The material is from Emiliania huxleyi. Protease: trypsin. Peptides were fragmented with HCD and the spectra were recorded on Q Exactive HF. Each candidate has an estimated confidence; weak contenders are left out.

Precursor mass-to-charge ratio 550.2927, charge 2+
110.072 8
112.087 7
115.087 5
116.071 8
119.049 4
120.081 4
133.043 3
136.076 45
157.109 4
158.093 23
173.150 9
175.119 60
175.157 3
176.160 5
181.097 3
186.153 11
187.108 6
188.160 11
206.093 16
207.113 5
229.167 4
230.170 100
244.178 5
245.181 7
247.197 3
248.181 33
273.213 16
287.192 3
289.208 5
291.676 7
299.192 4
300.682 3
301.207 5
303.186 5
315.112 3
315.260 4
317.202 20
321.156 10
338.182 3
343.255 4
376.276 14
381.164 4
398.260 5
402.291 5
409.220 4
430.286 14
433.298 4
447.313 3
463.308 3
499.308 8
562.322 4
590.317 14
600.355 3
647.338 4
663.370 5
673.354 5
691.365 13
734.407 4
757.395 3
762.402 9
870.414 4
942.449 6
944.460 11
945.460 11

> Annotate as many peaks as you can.
y1 +R 175.119
y2 +Y 338.182
y3 +A 409.220
b1 +[TMT6plex]-S 317.202
b2 +L 430.286
b3 +C[Carbamidomethyl] 590.317
b4 +T 691.365
b5 +A 762.402
y1-18 157.109
y1-17 158.093
y2-17 321.156
b4-18 673.354
a1 289.208
a2 402.291
a3 562.322
a4 663.370
a5 734.407
R-17 immonium 112.087
C(cam) immonium 133.043
Y immonium 136.076
tag ion 230.170

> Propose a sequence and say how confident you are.
#1 [TMT6plex]-SLC[Carbamidomethyl]TAYR: very high

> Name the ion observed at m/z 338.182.
The m/z 338.182 peak is y2, meaning the last 2 residues (YR), charge 1+.